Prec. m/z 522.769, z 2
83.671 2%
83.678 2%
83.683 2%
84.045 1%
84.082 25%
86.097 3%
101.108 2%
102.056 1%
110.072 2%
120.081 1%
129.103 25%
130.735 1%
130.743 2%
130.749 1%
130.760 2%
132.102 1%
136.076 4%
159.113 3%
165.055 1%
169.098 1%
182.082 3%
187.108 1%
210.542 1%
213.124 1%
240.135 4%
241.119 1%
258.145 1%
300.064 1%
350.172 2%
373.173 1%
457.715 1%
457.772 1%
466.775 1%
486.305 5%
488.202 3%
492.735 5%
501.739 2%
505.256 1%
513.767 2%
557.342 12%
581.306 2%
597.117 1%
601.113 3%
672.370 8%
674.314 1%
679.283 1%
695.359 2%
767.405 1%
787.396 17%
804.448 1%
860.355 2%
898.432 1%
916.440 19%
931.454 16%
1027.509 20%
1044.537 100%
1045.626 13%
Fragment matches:
mz,ion
84.045,immonium E-H2O
84.082,immonium K-NH3
86.097,immonium L/I
101.108,a(1)
102.056,immonium E
132.102,y(1)
240.135,b(2)-H2O
241.119,b(2)-NH3
258.145,b(2)
373.173,b(3)
486.305,y(4)
488.202,b(4)
513.767,prec-H2O^2
557.342,y(5)
672.370,y(6)
787.396,y(7)
898.432,y(8)-H2O
916.440,y(8)
1044.537,prec
Peptide: KEDDAPRTI, 0.99
Calculated mass: 1043.5247 Da; Intensity explained: 61%; Cleavages seen: 6 of 8; From protein: Transcriptional repressor protein YY1 (YY1, P25490); Position in protein: 288-296; Protein's organism: Homo sapiens

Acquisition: Organism: Homo sapiens. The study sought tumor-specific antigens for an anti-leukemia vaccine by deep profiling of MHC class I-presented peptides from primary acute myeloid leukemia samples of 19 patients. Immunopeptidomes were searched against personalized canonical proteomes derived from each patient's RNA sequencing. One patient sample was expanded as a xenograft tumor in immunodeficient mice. Conditions of this sample: material: xenograft tumor from NSG mouse; clinical group: acute myeloid leukemia; extract: MHC class I peptides. Which protease was used? None; the peptides were measured undigested. Measurements were performed with Q Exactive HF as the instrument.